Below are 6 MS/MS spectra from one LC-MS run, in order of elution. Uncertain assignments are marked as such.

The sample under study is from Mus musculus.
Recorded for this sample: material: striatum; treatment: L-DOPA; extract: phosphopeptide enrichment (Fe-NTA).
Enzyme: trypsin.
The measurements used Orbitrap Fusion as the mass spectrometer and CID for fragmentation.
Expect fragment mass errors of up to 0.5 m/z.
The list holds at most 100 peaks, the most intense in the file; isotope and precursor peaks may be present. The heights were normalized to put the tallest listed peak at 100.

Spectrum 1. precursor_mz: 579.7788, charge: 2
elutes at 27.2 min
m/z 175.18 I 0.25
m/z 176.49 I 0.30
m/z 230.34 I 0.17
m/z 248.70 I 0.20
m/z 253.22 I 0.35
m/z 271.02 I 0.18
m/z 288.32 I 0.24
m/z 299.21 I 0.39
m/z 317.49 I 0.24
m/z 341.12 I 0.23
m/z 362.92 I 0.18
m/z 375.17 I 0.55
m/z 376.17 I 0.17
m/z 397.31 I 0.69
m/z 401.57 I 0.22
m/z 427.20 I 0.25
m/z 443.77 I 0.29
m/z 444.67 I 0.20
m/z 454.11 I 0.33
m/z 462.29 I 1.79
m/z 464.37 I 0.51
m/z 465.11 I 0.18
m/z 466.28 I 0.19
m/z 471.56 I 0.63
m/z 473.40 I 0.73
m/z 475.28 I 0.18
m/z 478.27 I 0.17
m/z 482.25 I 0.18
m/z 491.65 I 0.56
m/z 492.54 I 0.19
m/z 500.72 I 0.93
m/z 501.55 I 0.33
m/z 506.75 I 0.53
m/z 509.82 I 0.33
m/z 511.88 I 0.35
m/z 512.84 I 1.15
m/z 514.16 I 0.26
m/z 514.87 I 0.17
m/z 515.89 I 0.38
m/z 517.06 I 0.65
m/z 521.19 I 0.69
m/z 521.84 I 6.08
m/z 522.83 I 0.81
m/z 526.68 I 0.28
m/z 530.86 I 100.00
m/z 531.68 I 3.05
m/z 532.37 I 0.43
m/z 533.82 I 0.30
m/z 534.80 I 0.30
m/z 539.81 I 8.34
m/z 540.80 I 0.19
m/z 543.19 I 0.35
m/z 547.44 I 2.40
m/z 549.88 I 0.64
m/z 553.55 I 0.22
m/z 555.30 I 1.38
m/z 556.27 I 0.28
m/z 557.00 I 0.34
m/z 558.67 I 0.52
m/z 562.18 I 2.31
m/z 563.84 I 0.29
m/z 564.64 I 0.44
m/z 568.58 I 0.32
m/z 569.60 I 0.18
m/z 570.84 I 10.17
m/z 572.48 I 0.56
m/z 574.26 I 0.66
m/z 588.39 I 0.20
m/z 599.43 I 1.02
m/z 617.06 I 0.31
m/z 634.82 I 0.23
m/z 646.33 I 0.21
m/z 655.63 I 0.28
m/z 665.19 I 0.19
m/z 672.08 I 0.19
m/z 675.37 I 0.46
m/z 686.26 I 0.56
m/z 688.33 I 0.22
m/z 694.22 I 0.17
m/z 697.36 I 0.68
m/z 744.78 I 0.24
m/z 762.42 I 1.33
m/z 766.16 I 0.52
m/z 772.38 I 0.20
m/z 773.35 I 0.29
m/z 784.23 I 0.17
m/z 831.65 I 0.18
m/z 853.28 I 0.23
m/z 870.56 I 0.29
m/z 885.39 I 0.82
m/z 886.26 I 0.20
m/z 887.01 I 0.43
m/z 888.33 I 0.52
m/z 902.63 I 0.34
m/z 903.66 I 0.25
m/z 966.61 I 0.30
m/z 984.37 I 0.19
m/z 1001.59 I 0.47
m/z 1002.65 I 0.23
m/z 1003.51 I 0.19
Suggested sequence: [TMT6plex]-S[Phospho]YHSSLR
Confidence in the match: probable
Elemental formula: C44[13C]4H77N13[15N]O17P | From protein: Voltage-dependent R-type calcium channel subunit alpha-1E (Cacna1e, Q61290) | Residues: 2013-2019 | Protein's organism: Mus musculus | Precursor neutral mass: 1157.543 Da
Matched peaks: 530.86 is precursor-H3PO4++ | 570.84 is precursor-H2O++

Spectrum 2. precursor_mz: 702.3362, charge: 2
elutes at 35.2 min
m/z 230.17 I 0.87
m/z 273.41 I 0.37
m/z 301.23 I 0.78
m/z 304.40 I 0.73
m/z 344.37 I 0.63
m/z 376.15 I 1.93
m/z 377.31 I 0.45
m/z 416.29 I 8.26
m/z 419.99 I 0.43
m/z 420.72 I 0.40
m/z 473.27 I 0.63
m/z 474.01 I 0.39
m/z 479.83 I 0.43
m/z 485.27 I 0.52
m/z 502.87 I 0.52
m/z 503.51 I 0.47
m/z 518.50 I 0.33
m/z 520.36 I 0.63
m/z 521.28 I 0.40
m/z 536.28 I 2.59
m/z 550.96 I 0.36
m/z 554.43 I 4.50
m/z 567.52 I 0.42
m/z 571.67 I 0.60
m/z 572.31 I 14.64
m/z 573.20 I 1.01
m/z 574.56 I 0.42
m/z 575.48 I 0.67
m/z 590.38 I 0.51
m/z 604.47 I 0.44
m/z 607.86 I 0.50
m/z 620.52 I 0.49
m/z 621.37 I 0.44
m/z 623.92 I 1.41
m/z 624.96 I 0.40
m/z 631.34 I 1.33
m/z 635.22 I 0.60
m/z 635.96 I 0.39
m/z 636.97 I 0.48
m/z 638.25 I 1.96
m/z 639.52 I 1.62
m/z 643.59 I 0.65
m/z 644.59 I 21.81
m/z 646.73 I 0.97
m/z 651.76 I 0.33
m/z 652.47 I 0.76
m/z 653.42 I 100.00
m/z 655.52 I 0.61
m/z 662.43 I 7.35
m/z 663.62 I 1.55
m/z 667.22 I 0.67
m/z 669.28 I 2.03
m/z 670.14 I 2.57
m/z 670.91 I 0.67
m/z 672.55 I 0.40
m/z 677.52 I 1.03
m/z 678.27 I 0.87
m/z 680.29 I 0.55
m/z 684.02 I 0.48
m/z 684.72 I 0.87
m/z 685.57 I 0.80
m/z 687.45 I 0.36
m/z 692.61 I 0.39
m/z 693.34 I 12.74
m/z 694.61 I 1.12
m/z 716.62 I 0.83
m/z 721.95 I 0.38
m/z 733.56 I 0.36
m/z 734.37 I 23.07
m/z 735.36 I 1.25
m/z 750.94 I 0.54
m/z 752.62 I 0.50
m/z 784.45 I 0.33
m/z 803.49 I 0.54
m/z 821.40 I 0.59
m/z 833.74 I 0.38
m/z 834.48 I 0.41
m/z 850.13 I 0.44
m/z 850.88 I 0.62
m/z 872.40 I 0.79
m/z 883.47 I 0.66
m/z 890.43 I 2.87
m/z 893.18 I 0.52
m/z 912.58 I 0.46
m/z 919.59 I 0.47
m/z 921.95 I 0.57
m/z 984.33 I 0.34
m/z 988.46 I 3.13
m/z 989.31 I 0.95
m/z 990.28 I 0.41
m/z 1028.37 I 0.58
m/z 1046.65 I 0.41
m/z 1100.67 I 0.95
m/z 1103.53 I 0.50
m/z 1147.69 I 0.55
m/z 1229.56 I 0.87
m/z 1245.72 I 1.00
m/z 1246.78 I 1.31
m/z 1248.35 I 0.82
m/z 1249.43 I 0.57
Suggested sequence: [TMT6plex]-ADSS[Phospho]PTC[Carbamidomethyl]K[TMT6plex]
Confidence in the match: probable
Not ruled out: [TMT6plex]-ADS[Phospho]SPTC[Carbamidomethyl]K[TMT6plex] (unlikely)
The fragments leave the site open.
Elemental formula: C49[13C]8H97N12[15N]2O22PS | From protein: FXYD domain-containing ion transport regulator (Fxyd7, Q6P8R9) | Residues: 54-61 | Protein's organism: Mus musculus | Precursor neutral mass: 1402.658 Da
Matched peaks (first sequence): 653.42 is precursor-H3PO4++ | 734.37 is y4+ | 572.31 is b4-H3PO4+ | 693.34 is precursor-H2O++ | 416.29 is b2+ | 988.46 is y6+ | 890.43 is y6-H3PO4+ | 536.28 is y2+ | 670.14 is b4+ | 669.28 is b5-H3PO4+ | 735.36 is y4+ isotope | 573.20 is b4-H3PO4+ isotope | 989.31 is y6+ isotope

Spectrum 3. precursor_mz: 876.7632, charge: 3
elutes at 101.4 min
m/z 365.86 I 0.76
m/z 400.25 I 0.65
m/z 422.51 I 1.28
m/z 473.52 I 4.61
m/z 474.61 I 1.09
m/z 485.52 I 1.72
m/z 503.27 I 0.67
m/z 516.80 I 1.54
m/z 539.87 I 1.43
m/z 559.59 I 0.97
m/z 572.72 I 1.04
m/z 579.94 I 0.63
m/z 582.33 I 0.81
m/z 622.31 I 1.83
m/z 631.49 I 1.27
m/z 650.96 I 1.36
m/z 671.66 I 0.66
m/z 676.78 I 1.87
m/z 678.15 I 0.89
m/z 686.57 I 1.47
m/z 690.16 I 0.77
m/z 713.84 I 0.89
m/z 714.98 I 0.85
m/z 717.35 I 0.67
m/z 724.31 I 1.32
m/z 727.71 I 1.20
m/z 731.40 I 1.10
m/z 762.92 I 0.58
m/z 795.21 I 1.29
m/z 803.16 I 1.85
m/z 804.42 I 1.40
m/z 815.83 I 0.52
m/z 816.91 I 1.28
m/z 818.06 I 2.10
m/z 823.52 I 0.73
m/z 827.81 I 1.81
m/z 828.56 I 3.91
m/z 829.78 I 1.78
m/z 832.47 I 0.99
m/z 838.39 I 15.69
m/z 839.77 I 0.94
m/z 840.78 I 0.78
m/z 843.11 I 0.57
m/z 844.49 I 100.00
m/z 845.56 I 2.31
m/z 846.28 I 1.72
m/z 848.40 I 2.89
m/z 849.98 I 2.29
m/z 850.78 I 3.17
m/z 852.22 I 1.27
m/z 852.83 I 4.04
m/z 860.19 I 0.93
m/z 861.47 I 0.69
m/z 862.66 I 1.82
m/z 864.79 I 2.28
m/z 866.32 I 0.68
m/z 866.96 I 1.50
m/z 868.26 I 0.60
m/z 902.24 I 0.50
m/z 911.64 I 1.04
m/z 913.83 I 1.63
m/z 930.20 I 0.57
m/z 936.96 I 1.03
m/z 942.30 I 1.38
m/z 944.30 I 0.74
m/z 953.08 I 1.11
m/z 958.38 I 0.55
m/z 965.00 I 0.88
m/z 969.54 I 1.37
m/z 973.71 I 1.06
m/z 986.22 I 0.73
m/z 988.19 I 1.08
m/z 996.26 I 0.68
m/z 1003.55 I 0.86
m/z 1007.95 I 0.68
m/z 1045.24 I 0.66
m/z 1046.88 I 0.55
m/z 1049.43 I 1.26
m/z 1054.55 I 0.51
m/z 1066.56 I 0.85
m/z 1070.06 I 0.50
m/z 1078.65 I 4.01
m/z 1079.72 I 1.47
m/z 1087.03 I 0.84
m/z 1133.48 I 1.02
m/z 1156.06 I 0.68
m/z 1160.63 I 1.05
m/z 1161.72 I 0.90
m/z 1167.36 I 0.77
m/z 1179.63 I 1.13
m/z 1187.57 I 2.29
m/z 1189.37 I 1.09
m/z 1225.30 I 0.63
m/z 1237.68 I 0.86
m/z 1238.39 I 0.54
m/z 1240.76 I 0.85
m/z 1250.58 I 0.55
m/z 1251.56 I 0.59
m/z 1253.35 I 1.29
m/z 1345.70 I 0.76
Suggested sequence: [TMT6plex]-EAEAQAAMEANSEGS[Phospho]LTRPK[TMT6plex]
Confidence in the match: possible
Not ruled out: [TMT6plex]-EAEAQAAMEANS[Phospho]EGSLTRPK[TMT6plex] (unlikely); [TMT6plex]-EAEAQAAMEANSEGSLT[Phospho]RPK[TMT6plex] (unlikely)
The fragments leave the site open.
From protein: Complexin-1 (Cplx1, P63040) | Residues: 79-98 | Protein's organism: Mus musculus | Precursor neutral mass: 2627.268 Da
Matched peaks (first sequence): 844.49 is precursor-H3PO4+++ | 473.52 is y2+ | 864.79 is y13++ | 474.61 is y2+ isotope

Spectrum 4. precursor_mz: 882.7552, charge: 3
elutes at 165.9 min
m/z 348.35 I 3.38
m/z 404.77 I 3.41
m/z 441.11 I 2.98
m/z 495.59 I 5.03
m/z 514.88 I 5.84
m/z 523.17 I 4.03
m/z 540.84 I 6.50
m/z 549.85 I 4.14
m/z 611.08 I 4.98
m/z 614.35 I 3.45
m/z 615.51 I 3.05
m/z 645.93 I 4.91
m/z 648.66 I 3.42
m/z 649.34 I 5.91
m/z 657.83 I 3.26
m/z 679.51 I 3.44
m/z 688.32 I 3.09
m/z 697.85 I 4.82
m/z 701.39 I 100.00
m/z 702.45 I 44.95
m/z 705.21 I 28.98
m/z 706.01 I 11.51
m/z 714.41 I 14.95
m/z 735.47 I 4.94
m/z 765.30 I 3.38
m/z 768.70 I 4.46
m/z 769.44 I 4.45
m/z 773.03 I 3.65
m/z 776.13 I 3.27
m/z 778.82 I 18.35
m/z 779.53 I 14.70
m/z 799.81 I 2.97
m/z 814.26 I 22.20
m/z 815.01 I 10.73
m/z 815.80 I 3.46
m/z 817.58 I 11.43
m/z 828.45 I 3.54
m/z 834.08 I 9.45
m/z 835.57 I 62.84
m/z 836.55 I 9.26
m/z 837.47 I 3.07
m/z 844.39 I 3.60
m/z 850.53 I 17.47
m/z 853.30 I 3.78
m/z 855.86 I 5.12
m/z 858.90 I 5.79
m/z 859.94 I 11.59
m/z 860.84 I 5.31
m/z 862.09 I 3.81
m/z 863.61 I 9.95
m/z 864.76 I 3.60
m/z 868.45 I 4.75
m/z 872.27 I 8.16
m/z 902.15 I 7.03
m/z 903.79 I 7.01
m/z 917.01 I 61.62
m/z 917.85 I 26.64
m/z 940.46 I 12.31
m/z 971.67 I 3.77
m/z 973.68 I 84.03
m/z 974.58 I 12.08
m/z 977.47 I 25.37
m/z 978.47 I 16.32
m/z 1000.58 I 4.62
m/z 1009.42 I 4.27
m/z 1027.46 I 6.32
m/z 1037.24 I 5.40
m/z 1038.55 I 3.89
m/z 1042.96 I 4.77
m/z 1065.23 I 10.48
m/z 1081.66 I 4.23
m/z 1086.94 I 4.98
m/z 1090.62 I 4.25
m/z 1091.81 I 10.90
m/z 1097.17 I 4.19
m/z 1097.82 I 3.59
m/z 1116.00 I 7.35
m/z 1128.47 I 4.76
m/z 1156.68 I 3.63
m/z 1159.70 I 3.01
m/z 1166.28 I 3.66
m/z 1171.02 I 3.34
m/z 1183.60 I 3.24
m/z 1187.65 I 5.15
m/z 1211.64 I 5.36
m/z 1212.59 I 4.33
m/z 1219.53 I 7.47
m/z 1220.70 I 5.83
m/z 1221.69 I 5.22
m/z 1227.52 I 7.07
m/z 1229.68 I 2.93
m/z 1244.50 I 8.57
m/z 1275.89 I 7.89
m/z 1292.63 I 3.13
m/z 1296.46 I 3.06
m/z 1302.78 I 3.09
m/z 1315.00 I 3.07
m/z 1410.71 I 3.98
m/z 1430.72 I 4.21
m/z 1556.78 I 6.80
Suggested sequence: [TMT6plex]-QNS[Phospho]ATESAESIEIYIPEAQTR
Confidence in the match: likely
Not ruled out: [TMT6plex]-QNSAT[Phospho]ESAESIEIYIPEAQTR (unlikely)
The fragments leave the site open.
From protein: Disks large-associated protein 1 (Dlgap1, Q9D415) | Residues: 971-991 | Protein's organism: Mus musculus | Precursor neutral mass: 2645.244 Da
Matched peaks (first sequence): 701.39 is y6+ | 973.68 is b15++ | 835.57 is b13++ | 917.01 is b14++ | 702.45 is y6+ isotope | 705.21 is b11-H2O++ | 977.47 is y8+ | 814.26 is y7+ | 778.82 is b12++ | 850.53 is precursor-H3PO4+++ | 978.47 is y8+ isotope | 714.41 is b11++ | 940.46 is b6+ | 1219.53 is y10+ | 1227.52 is b9+ | 1556.78 is b12+ | 1027.46 is b7+ | 1220.70 is y10+ isotope | 1187.65 is b20-H3PO4++ | 1000.58 is b8-H3PO4+ | 1009.42 is b7-H2O+ | 1090.62 is y9+

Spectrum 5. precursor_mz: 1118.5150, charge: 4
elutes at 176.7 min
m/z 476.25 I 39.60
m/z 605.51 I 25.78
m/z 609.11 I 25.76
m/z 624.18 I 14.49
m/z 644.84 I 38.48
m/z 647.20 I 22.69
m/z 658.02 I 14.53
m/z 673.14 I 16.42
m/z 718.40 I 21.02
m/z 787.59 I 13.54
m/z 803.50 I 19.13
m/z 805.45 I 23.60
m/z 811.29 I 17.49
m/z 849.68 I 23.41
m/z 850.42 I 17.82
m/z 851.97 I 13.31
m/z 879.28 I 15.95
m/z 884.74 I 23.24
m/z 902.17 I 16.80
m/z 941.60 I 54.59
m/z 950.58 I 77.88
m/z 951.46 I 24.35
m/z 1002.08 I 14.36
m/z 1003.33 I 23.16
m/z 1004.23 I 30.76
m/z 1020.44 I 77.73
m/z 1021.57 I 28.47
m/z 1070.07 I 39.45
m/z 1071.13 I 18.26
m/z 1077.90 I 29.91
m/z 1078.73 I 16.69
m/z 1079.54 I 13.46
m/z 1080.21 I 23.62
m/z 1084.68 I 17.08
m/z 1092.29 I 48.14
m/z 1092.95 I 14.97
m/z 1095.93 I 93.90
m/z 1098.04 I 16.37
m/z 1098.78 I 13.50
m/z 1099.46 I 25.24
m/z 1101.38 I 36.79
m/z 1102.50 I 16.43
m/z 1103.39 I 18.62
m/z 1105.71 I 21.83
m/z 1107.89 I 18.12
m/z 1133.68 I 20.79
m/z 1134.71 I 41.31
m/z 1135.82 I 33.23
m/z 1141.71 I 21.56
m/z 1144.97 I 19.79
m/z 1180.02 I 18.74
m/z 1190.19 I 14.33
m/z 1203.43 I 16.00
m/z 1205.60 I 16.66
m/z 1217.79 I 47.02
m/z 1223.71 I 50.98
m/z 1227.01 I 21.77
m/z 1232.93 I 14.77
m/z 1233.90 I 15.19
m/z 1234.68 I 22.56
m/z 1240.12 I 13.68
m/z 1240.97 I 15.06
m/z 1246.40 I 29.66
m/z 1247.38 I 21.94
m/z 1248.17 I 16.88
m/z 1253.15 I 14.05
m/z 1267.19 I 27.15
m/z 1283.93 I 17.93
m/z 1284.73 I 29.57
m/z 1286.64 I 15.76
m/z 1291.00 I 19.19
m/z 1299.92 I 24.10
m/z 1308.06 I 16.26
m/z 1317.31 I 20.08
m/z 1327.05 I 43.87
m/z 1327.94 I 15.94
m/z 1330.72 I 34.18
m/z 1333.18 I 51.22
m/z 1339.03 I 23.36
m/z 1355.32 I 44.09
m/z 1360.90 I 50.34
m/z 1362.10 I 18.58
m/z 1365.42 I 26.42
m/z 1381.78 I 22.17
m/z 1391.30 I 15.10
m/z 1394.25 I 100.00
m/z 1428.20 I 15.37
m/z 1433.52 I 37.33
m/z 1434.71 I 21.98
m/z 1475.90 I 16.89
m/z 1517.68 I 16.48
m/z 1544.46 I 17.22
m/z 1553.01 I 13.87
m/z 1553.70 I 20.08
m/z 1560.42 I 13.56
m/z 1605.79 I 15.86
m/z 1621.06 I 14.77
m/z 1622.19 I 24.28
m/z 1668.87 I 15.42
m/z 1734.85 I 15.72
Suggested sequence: [TMT6plex]-K[TMT6plex]SMS[Phospho]EDAGPQESNPSADDFTSESTSDVLNTSLETVTR
Confidence in the match: unlikely
Not ruled out: [TMT6plex]-K[TMT6plex]SMSEDAGPQES[Phospho]NPSADDFTSESTSDVLNTSLETVTR (unlikely); [TMT6plex]-K[TMT6plex]S[Phospho]MSEDAGPQESNPSADDFTSESTSDVLNTSLETVTR (unlikely); [TMT6plex]-K[TMT6plex]SMSEDAGPQESNPS[Phospho]ADDFTSESTSDVLNTSLETVTR (unlikely)
The fragments leave the site open.
Precursor neutral mass: 4470.031 Da
Matched peaks (first sequence): 950.58 is b13++ | 1020.44 is y9+ | 1360.90 is b21++ | 1217.79 is b19-H3PO4++ | 476.25 is y4+ | 1101.38 is b5+ or y20++ | 1077.90 is b16++ | 1021.57 is y9+ isotope | 805.45 is y7+ or b3+ | 718.40 is y6+ | 1133.68 is y10+ | 1317.31 is b20++ | 1517.68 is y14-H2O+ | 1286.64 is y24++

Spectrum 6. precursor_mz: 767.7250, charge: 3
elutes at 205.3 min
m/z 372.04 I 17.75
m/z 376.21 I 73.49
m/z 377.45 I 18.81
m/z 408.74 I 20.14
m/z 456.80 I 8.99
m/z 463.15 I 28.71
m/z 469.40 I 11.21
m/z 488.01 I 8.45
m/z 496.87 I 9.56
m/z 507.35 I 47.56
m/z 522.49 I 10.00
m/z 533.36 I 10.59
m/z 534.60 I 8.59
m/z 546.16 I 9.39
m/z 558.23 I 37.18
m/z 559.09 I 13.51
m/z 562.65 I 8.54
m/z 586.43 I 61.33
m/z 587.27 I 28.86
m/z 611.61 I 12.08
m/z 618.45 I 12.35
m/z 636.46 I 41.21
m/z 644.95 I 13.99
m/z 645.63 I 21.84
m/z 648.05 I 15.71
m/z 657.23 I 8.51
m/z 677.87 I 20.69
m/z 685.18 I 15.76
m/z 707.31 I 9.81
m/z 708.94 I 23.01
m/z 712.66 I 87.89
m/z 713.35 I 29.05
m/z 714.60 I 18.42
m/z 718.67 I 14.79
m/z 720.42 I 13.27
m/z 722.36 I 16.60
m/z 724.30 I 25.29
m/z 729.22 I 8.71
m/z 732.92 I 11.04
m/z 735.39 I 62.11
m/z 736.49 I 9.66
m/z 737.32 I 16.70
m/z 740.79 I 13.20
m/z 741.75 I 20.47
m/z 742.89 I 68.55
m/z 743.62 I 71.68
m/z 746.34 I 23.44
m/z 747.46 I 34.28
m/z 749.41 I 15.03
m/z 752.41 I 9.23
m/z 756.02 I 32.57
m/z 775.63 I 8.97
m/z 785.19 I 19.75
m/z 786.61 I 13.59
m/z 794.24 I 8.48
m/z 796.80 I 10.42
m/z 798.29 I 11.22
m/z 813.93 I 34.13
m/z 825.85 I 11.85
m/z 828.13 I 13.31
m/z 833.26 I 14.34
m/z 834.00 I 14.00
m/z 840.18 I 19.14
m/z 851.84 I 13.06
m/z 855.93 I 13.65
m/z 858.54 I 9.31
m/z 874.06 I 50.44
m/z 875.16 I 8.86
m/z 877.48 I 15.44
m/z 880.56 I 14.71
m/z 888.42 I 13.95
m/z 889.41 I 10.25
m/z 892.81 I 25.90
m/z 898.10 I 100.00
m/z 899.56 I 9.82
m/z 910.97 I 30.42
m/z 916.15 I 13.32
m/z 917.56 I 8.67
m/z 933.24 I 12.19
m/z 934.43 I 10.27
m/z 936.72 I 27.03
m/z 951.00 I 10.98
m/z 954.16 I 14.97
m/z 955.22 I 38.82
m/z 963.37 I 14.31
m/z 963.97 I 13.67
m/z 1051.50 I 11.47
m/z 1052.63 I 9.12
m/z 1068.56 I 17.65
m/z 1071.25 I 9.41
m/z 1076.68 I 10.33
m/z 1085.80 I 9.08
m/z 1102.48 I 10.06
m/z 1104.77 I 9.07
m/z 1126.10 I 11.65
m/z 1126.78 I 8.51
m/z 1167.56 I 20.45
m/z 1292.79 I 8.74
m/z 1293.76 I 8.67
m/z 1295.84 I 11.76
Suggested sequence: [TMT6plex]-LWGTS[Phospho]DVVQEIQEMK[TMT6plex]
Confidence in the match: likely
Not ruled out: [TMT6plex]-LWGT[Phospho]SDVVQEIQEMK[TMT6plex] (unlikely)
The fragments leave the site open.
From protein: Solute carrier family 2, facilitated glucose transporter member 3 (Slc2a3, P32037) | Residues: 229-243 | Protein's organism: Mus musculus | Precursor neutral mass: 2300.153 Da
Matched peaks (first sequence): 898.10 is b13++ | 712.66 is b10++ | 376.21 is y1+ | 735.39 is precursor-H3PO4+++ | 586.43 is b3+ | 507.35 is y2+ | 636.46 is y3+ | 558.23 is a3+ | 587.27 is b3+ isotope | 1167.56 is b8+ | 1068.56 is b7+ | 877.48 is y5+ | 720.42 is b11-H3PO4++ | 858.54 is y12++